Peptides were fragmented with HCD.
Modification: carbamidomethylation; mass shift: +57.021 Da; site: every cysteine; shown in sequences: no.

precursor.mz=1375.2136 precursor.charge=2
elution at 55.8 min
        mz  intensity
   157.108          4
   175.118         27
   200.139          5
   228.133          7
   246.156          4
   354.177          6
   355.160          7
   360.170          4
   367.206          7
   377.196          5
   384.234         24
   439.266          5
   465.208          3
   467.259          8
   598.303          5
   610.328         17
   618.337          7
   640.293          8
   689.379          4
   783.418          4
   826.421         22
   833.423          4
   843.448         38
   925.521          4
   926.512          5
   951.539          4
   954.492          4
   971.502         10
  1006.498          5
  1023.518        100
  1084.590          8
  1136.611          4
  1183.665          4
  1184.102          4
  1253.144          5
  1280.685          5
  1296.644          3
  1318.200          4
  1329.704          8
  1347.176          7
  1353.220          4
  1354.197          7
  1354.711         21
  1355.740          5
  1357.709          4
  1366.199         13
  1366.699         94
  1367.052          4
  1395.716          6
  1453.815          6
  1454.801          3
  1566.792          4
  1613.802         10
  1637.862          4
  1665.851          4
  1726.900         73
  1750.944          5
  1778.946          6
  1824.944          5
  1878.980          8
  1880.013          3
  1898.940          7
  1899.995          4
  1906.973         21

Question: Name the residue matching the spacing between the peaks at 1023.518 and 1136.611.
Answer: With a residue mass of 113.084, leucine or isoleucine (L/I) matches the gap of 113.093.

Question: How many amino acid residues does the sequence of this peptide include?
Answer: Residue count: 26.

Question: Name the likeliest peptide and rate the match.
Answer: NLRPEQLGDICVGNVLQPGAGAIMAR, firm

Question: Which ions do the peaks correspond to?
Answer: 157.108 is y1-H2O+ | 175.118 is y1+ | 200.139 is a2+ | 228.133 is b2+ | 246.156 is y2+ | 354.177 is int QPGA | 355.160 is int PEQ | 360.170 is y3-NH3+ | 367.206 is b3-NH3+ | 377.196 is y3+ | 384.234 is b3+ | 467.259 is int PGAGAI | 610.328 is b5+ | 618.337 is y6+ | 640.293 is int PEQLGD | 689.379 is y7+ | 826.421 is y9-NH3+ | 833.423 is b15++ | 843.448 is y9+ | 954.492 is y10-NH3+ | 971.502 is y10+ | 1006.498 is b9-NH3+ | 1023.518 is b9+ | 1084.590 is y11+ | 1136.611 is b10+ | 1183.665 is y12+ | 1253.144 is y24-NH3++ | 1280.685 is y13-NH3+ | 1296.644 is b11+ | 1318.200 is y25++ | 1354.711 is y14+ | 1366.199 is parent-H2O++ | 1366.699 is parent-NH3++ | 1395.716 is b12+ | 1453.815 is y15+ | 1566.792 is b14+ | 1613.802 is y16+ | 1665.851 is b15+ | 1726.900 is y17+ | 1778.946 is b16+ | 1824.944 is y18-NH3+ | 1878.980 is a17+ | 1898.940 is y19+ | 1906.973 is b17+